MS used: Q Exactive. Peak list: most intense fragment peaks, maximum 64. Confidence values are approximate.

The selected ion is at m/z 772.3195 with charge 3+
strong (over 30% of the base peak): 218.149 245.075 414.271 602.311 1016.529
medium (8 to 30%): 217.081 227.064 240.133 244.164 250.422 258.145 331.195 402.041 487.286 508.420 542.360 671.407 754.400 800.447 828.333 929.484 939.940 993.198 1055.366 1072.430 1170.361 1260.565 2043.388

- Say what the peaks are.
  218.149 = y2, 414.271 = y4, 542.360 = y5, 671.407 = y6, 800.447 = y7, 929.484 = y8, 1016.529 = y9, 1260.565 = y11, 1055.366 = b8, 1170.361 = b9, 240.133 = b2-NH3, 828.333 = b7-H3PO4, 1072.430 = b9-H3PO4, 217.081 = ES internal, 227.064 = ED-H2O internal, 245.075 = ED internal, 258.145 = EK internal

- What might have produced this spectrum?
  KQES(+79.97)EDEEDESEEEKPVAK (prob. 99%)

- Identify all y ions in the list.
  y2, y4, y5, y6, y7, y8, y9 and y11.